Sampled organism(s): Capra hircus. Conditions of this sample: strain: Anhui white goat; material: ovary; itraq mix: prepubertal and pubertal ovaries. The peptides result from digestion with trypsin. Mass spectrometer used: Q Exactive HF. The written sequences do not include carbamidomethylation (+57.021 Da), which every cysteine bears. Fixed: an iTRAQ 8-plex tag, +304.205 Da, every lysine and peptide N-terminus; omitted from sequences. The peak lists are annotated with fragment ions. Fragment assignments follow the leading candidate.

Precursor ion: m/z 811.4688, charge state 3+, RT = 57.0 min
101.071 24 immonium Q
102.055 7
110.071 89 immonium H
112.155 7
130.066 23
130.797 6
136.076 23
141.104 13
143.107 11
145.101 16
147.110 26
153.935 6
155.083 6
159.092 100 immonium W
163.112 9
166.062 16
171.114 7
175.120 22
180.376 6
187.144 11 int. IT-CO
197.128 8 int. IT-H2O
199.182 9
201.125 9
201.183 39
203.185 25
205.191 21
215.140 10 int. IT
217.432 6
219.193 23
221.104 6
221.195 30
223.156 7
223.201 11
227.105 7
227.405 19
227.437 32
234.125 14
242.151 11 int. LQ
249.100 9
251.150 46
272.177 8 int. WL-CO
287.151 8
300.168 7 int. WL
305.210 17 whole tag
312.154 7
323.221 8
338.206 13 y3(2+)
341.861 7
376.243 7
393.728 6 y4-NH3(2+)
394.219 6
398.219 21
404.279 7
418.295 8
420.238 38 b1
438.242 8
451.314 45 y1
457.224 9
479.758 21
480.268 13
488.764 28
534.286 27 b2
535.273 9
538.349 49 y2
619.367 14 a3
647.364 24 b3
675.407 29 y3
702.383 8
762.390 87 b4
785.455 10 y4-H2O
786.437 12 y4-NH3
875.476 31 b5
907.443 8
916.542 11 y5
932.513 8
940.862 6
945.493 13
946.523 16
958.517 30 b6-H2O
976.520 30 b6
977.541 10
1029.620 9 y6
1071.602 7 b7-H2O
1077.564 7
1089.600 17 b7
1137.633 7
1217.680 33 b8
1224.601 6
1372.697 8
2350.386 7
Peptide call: DNIDITLQWLIQHSK
Est. probability: 90%
Modifications: only the fixed ones
Precursor error: +6.6 ppm
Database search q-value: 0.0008
Measured neutral mass: 2431.385 Da
Residues the ladder does not order: I11-Q12